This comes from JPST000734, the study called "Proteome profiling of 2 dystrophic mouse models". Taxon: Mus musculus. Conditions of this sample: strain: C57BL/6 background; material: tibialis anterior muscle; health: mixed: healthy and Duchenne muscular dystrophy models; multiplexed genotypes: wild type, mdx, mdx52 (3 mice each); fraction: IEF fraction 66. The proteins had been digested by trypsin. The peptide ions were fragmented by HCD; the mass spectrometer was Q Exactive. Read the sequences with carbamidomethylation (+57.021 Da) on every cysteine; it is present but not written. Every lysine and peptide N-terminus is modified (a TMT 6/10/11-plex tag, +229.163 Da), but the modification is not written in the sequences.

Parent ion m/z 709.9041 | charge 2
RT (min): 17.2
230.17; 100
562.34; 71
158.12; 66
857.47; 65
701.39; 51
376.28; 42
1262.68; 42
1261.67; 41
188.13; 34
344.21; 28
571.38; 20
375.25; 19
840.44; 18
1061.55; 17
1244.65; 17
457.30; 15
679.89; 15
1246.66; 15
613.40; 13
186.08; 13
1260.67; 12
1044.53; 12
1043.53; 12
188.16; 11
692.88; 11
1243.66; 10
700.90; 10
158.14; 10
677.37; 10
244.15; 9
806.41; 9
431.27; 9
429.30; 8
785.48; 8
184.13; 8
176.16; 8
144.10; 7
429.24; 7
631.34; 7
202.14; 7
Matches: {"NLREDGEK": "almost certain"}
Modifications: only the fixed ones | Theoretical neutral mass: 1417.7931 Da | Mass error: +0.4 ppm | Share of listed intensity explained: 53% | Bonds covered: 6 of 7 | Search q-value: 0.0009 | Measured neutral mass: 1417.794 Da | Order not shown by the fragments: G6-E7
Assignments: intact tag = 230.17, b1 = 344.21, y1 = 376.28, b5++ = 429.24, a2 = 429.30, b2 = 457.30, y3 = 562.34, b3 = 613.40, y4 = 677.37, prec-H2O++ = 700.90, prec-NH3++ = 701.39, y5 = 806.41, b5-NH3 = 840.44, b5 = 857.47, b7 = 1043.53, b7 isotope = 1044.53